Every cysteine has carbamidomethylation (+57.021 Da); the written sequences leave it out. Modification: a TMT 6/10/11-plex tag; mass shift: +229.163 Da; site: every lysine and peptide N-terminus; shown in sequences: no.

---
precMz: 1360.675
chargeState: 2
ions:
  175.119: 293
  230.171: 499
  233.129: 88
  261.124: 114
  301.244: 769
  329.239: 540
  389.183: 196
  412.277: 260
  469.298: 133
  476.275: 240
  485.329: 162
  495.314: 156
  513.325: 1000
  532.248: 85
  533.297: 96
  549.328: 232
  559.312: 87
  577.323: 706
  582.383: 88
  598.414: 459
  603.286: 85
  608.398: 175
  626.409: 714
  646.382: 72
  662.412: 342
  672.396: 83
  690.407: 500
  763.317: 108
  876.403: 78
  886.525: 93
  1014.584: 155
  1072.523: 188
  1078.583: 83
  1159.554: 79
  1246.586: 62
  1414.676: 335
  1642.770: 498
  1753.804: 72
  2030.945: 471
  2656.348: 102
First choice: VM[Oxidation]TIPYQPMPASSPVICAGGQDR, very strong
Molecular formula: C114[13C]4H191N30[15N]O36S3
Intensity explained: 86%
Protein: Poly(rC)-binding protein 1 (PCBP1, Q15365)
Position in protein: 178-200
Taxon: Homo sapiens
Residues whose order the peaks leave open: P5-Q7, P8-M9, P10-A11, P14-V15, G19-D22
Peak labels:
ion	m/z
y1	175.12
intact tag	230.17
int. PY-CO	233.13
int. PY	261.12
a1	301.24
b1	329.24
int. PYQ	389.18
b2-CH4SO	412.28
b2	476.28
b3-CH4SO	513.33
y5	532.25
a3	549.33
b3-H2O	559.31
b3	577.32
y6	603.29
b4-CH4SO	626.41
a4	662.41
b4-H2O	672.40
b4	690.41
y7	763.32
y8	876.40
b6-CH4SO	886.53
b7-CH4SO	1014.58
y10	1072.52
b7	1078.58
y11	1159.55
y12	1246.59
y14	1414.68
y16	1642.77
y17-NH3	1753.80
y19	2030.95

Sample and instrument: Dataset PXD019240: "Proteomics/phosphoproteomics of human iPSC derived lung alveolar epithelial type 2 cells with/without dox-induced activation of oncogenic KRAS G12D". The analysed material came from Homo sapiens. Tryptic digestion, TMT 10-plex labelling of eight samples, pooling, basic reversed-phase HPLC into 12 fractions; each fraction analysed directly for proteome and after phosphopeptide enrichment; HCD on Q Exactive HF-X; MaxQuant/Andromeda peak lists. Recorded for this sample: strain: iPSC line with NKX2-1 GFP and SFTPC tdTomato reporters; material: iPSC-derived alveolar epithelial type 2 cells; genotype: doxycycline-inducible KRAS G12D in AAVS1; extract: whole proteome; tmt mix: doxycycline vs vehicle. Proteolysis was carried out with trypsin. Acquisition was done on Q Exactive HF-X. The software merged each recognised isotope cluster into one peak at charge 1.